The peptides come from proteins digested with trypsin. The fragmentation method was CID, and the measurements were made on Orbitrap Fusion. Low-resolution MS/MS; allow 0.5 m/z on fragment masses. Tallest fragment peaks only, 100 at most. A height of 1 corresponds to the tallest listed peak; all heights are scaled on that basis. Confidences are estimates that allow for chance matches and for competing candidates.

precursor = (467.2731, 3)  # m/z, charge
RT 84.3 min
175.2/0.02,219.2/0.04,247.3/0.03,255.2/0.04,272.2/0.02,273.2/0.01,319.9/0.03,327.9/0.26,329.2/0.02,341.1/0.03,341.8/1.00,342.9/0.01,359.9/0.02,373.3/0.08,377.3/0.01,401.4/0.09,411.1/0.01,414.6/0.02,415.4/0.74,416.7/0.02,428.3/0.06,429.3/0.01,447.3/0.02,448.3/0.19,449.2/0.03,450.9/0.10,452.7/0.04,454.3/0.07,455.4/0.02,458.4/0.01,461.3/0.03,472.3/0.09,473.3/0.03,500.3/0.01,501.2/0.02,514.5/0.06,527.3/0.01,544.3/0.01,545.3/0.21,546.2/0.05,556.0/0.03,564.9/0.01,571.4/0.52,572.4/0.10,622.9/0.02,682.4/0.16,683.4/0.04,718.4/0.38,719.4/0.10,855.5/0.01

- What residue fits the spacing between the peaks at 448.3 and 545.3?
  Measured gap 97.0 versus residue mass 97.1: a match to proline (P).

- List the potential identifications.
  [+229.1629]-FAPHFVVTPR
Conf.: 0.99
Other possibilities: none

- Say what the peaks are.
  255.2 is y2-NH3; 272.2 is y2; 341.8 is b4^2 or y9^3; 359.9 is y6^2; 373.3 is y3; 415.4 is b5^2; 428.3 is y7^2; 448.3 is b2; 449.2 is b2 M+1; 454.3 is y4-H2O; 455.4 is y4-H2O M+1; 472.3 is y4; 473.3 is y4 M+1; 514.5 is b7^2; 545.3 is b3; 546.2 is b3 M+1; 556.0 is b8-H2O^2; 571.4 is y5; 572.4 is y5 M+1; 682.4 is b4; 683.4 is b4 M+1; 718.4 is y6; 719.4 is y6 M+1; 855.5 is y7